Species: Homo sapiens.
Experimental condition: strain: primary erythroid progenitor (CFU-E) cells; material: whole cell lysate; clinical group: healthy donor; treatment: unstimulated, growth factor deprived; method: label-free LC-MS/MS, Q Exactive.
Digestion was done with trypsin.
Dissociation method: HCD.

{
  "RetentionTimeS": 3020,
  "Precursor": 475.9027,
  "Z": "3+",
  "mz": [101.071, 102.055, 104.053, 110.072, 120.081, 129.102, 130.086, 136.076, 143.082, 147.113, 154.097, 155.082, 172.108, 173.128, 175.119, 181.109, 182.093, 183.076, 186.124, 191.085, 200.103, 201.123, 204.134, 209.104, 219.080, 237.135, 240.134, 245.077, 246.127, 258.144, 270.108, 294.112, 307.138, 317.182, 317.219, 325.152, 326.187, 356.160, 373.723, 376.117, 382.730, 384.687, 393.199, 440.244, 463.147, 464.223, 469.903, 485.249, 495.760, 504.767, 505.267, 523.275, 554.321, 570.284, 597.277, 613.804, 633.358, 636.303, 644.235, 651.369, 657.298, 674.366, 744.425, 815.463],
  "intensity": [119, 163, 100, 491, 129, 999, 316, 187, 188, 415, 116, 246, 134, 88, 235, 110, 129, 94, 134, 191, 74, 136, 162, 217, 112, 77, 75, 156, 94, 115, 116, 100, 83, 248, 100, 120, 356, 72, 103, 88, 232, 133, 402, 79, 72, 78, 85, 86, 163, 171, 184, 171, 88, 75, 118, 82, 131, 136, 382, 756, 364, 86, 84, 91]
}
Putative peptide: QASMEDIPGRGHK
Confidence in the match: 99%
PTMs: none; Elemental formula: C58H96N20O20S; Monoisotopic mass: 1424.6830 Da; Mass error: +2.3 ppm; Share of listed intensity explained: 52%; From protein: Latexin (LXN, Q9BS40); Organism: Homo sapiens; Order not shown by the fragments: Q1-A2, G9-H12
Ions assigned:
y1: 147.113
y5: 554.321
y6: 651.369
y6 2+: 326.187
y7 2+: 382.730
y8 2+: 440.244
y9 2+: 504.767
y10 2+: 570.284
y11 2+: 613.804
b2: 200.103
y1-H2O: 129.102
y1-NH3: 130.086
y9-H2O 2+: 495.760
b2-H2O: 182.093
b2-NH3: 183.076
b3-NH3: 270.108
b6-H2O: 644.235
a1: 101.071
a2: 172.108
precursor-H2O 3+: 469.903
int. MED: 376.117
int. SMED: 463.147
Imm-E: 102.055
Imm-M: 104.053
Imm-H: 110.072
y9 2+ M+1: 505.267